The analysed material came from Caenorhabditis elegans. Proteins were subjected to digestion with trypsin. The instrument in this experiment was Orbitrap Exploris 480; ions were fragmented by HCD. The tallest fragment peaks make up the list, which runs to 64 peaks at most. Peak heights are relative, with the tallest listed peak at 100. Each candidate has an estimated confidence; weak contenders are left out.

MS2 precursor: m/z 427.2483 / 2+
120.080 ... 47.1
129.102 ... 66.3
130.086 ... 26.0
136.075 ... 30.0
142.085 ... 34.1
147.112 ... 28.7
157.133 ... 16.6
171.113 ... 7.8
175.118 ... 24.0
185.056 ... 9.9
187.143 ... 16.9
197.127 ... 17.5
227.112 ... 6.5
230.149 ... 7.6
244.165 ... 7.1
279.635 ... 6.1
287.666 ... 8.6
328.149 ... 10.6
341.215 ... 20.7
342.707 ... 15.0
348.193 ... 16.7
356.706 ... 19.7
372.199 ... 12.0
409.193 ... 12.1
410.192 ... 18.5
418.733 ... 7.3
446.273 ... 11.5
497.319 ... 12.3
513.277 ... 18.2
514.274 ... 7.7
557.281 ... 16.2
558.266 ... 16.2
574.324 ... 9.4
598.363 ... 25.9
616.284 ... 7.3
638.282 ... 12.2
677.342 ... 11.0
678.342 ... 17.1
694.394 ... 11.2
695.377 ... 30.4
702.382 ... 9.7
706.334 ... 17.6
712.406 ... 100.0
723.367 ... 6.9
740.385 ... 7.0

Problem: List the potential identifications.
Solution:
* [+42.0106]-VNTRPPK	99%

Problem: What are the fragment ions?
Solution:
- 129.102: y1-H2O
- 130.086: y1-NH3
- 142.085: b1
- 147.112: y1
- 244.165: y2
- 341.215: y3
- 348.193: y6-NH3^2
- 356.706: y6^2
- 372.199: int(NTR)
- 418.733: precursor-NH3^2
- 497.319: y4
- 513.277: b4
- 598.363: y5
- 694.394: y6-H2O
- 695.377: y6-NH3
- 712.406: y6

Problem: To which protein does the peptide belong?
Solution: 1,4-alpha-glucan branching enzyme (CELE_T04A8.7, Q22137), residues 2 to 8.

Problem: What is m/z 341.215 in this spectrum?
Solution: For m/z 341.215, the assignment is y3: the last 3 residues (PPK), charge 1+.

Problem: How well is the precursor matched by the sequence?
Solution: We calculate m/z 427.2482, so the error is +0.3 ppm.